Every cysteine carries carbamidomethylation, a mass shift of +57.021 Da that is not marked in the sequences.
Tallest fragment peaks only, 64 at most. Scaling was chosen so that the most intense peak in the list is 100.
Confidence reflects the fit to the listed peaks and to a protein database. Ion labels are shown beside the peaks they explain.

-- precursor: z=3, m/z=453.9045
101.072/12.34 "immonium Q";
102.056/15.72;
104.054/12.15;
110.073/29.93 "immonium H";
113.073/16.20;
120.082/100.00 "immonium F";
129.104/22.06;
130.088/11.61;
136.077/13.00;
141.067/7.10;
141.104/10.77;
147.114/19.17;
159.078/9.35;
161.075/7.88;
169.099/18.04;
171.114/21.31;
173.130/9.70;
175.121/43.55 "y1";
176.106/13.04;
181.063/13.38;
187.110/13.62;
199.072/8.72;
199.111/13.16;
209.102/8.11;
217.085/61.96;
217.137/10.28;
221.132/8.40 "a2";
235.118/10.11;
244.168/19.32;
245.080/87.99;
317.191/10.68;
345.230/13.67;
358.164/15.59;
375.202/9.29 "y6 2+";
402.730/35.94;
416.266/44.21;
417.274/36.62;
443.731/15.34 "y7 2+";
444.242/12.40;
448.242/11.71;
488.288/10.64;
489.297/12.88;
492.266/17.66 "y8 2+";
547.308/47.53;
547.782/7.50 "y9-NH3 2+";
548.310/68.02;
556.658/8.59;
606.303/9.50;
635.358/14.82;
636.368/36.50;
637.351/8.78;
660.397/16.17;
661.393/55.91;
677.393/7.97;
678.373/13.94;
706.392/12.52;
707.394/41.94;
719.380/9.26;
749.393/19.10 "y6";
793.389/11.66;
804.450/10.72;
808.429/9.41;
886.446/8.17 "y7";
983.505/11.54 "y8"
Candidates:
1) FTQPHAQDFLR (very low)
Observed mass: 1358.692 Da

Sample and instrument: The specimen is from Homo sapiens. Sample details: strain: HK-2; material: cells. Enzymatic digestion was performed using trypsin. Acquisition: HCD on Q Exactive.